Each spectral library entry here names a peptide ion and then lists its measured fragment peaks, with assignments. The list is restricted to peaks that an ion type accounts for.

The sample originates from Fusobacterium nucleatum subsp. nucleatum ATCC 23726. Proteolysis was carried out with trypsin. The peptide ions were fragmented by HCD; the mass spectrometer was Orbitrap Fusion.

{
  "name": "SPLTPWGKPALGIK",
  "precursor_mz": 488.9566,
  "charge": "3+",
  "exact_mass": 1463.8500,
  "peak_list": [[129.102, 63, "y(1)-H2O"], [130.086, 15, "y(1)-NH3"], [143.119, 8, "int. LG-CO"], [147.113, 25, "y(1)"], [157.097, 64, "a(2)"], [159.092, 18, "imm(W)"], [169.097, 11, "int. PA"], [171.113, 21, "int. LG"], [181.097, 6, "int. TP-H2O"], [183.149, 28, "int. PL-CO"], [185.092, 32, "b(2)"], [185.127, 5, "int. AL"], [186.124, 19, "int. GK"], [187.144, 9, "int. LT-CO"], [199.108, 8, "int. TP"], [211.144, 26, "int. PL"], [215.140, 11, "int. LT"], [256.145, 29, "int. PW-CO"], [280.165, 11, "b(3)-H2O"], [282.183, 8, "int. PAL"], [284.141, 30, "int. PW"], [294.182, 5, "int. PLT-H2O"], [298.178, 8, "b(3)"], [299.701, 18, "y(6)²⁺"], [312.193, 15, "int. PLT"], [317.220, 16, "y(3)"], [339.204, 23, "int. PALG"], [341.164, 12, "int. PWG"], [381.218, 5, "b(4)-H2O"], [399.229, 7, "b(4)"], [430.303, 11, "y(4)"], [452.285, 14, "int. PALGI"], [459.949, 9, "y(13)³⁺"], [469.257, 15, "int. PWGK"], [476.783, 10, "y(9)-NH3²⁺"], [485.299, 17, "y(9)²⁺"], [501.342, 9, "y(5)"], [533.826, 73, "y(10)²⁺"], [575.345, 8, "y(11)-H2O²⁺"], [584.350, 24, "y(11)²⁺"], [598.395, 100, "y(6)"], [726.482, 7, "y(7)"], [783.510, 58, "y(8)"], [969.588, 30, "y(9)"], [1066.639, 27, "y(10)"]]
}
Confidence: 0.99

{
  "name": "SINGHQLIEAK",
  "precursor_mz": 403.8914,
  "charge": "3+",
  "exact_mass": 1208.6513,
  "peak_list": [[110.071, 15, "imm(H)"], [129.102, 21, "y(1)-H2O"], [130.086, 13, "y(1)-NH3"], [147.113, 20, "y(1)"], [167.092, 3, "int. GH-CO"], [173.128, 100, "a(2)"], [195.088, 7, "int. GH"], [200.140, 5, "y(2)-H2O"], [201.124, 7, "b(2)"], [214.155, 2, "int. QL-CO"], [218.150, 31, "y(2)"], [227.175, 2, "int. LI"], [242.150, 3, "int. QL"], [243.136, 3, "int. IE"], [266.125, 7, "int. HQ"], [309.131, 10, "int. NGH"], [323.147, 4, "int. GHQ"], [329.182, 11, "y(3)-H2O"], [347.192, 7, "y(3)"], [355.233, 2, "int. QLI"], [379.208, 3, "int. HQL"], [419.743, 5, "y(7)²⁺"], [436.230, 2, "int. GHQL"], [437.190, 12, "int. NGHQ"], [448.253, 2, "y(8)²⁺"], [460.276, 5, "y(4)"], [488.245, 2, "b(9)-NH3²⁺"], [492.290, 2, "int. HQLI"], [496.760, 2, "b(9)²⁺"], [573.359, 6, "y(5)"], [683.405, 2, "y(6)-H2O"], [684.391, 6, "y(6)-NH3"], [701.415, 6, "y(6)"]]
}
Confidence: 0.99

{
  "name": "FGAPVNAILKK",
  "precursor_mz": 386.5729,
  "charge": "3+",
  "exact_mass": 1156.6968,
  "peak_list": [[120.080, 100, "imm(F)"], [129.066, 2, "int. GA"], [129.102, 46, "y(1)-H2O"], [130.086, 10, "y(1)-NH3"], [141.102, 3, "int. AP-CO"], [147.113, 18, "y(1)"], [169.098, 7, "int. AP"], [169.133, 30, "int. PV-CO"], [177.102, 14, "a(2)"], [185.128, 4, "int. AI"], [186.088, 6, "int. NA"], [197.128, 11, "int. PV"], [205.097, 25, "b(2)"], [226.119, 3, "int. GAP"], [242.186, 12, "int. LK"], [257.199, 3, "y(2)-H2O"], [275.209, 16, "y(2)"], [276.136, 8, "b(3)"], [285.158, 3, "int. VNA"], [299.172, 12, "int. NAI"], [311.172, 10, "int. PVN"], [345.194, 2, "a(4)"], [373.187, 7, "b(4)"], [382.210, 14, "int. APVN"], [388.293, 13, "y(3)"], [412.256, 3, "int. NAIL"], [433.282, 2, "y(8)-NH3²⁺"], [441.794, 6, "y(8)²⁺"], [472.259, 3, "b(5)"], [495.297, 5, "int. PVNAI"], [501.379, 6, "y(4)"], [572.414, 5, "y(5)"], [669.427, 3, "y(6)-NH3"], [686.459, 15, "y(6)"], [785.529, 7, "y(7)"], [882.581, 2, "y(8)"]]
}
Confidence: 0.99

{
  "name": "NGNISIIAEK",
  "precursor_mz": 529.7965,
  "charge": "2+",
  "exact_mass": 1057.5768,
  "peak_list": [[129.104, 32, "y(1)-H2O"], [130.088, 12, "y(1)-NH3"], [144.079, 18, "a(2)"], [147.115, 31, "y(1)"], [155.046, 7, "b(2)-NH3"], [172.074, 48, "b(2)"], [173.131, 6, "int. IS-CO"], [185.131, 6, "int. IA"], [201.128, 17, "int. IS"], [258.145, 21, "y(2)-H2O"], [268.107, 6, "b(3)-H2O"], [269.094, 25, "b(3)-NH3"], [276.160, 23, "y(2)"], [286.119, 39, "b(3)"], [347.200, 65, "y(3)"], [382.178, 7, "b(4)-NH3"], [385.252, 8, "int. SIIA"], [460.285, 55, "y(4)"], [520.793, 12, "p-H2O²⁺"], [573.371, 30, "y(5)"], [660.404, 100, "y(6)"], [773.492, 32, "y(7)"], [887.527, 11, "y(8)"], [927.533, 7, "y(9)-NH3"]]
}
Confidence: 0.99

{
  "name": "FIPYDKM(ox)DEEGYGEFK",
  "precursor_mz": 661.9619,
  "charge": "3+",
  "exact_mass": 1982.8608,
  "peak_list": [[233.166, 100, "a(2)"], [294.182, 43, "y(2)"], [376.154, 20, "int. PYD"], [480.248, 24, "y(4)"], [504.252, 11, "int. PYDK"], [575.249, 12, "y(14)³⁺"], [643.310, 46, "y(5)"], [700.329, 39, "y(6)"], [732.318, 10, "y(12)²⁺"], [732.815, 10, "y(12)²⁺ 13C"], [813.844, 11, "y(13)²⁺"], [829.379, 20, "y(7)"], [830.370, 32, "y(14)-CH4SO²⁺"], [862.370, 25, "y(14)²⁺"], [958.419, 14, "y(8)"], [1073.449, 18, "y(9)"], [1156.483, 17, "y(10)-CH4SO"], [1220.484, 12, "y(10)"]]
}
Confidence: 0.99